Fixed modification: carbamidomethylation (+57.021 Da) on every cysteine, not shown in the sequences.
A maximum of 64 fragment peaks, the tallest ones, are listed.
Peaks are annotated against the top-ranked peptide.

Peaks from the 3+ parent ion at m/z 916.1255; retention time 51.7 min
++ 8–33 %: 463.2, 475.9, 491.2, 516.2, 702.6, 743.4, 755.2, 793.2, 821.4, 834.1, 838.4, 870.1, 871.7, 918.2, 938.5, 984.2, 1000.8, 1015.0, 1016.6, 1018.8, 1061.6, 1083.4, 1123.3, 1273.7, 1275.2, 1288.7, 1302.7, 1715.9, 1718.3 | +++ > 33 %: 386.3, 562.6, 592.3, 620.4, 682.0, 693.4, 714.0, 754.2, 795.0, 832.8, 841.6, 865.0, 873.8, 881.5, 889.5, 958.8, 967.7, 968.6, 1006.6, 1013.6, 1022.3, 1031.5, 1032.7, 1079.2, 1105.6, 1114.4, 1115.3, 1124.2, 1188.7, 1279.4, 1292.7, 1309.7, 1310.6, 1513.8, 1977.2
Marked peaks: 516.2 y9^2+, 562.6 y4, 702.6 b14-18^2+, 714.0 y12^2+, 743.4 y21^3+, 793.2 y14^2+, 821.4 y15^2+, 865.0 y16^2+, 873.8 y24^3+, 1018.8 b9, 1031.5 y9, 1105.6 b10, 1114.4 y21^2+, 1302.7 b13-18, 1309.7 y24^2+, 1715.9 b16
ID: KDLYANTVLSGGTTMYP[Oxidation]GIADRMQK
Match confidence: very weak, 15%
Close rivals: KDLYANTVLSGGTTMYP[Oxidation]GLADRMQK (very weak, 15%); something unlisted (moderate, 70%)

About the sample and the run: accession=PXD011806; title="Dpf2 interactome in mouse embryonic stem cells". Taxon: Mus musculus. Recorded for this sample: strain: E14; material: embryonic stem cells; extract: formaldehyde cross-linked FLAG affinity purification eluate, all gel bands. Digestion enzyme: trypsin. Instrument used: LTQ Orbitrap Velos. Fragmentation used: CID. Fragments were measured at unit resolution, so match them within 0.5 m/z.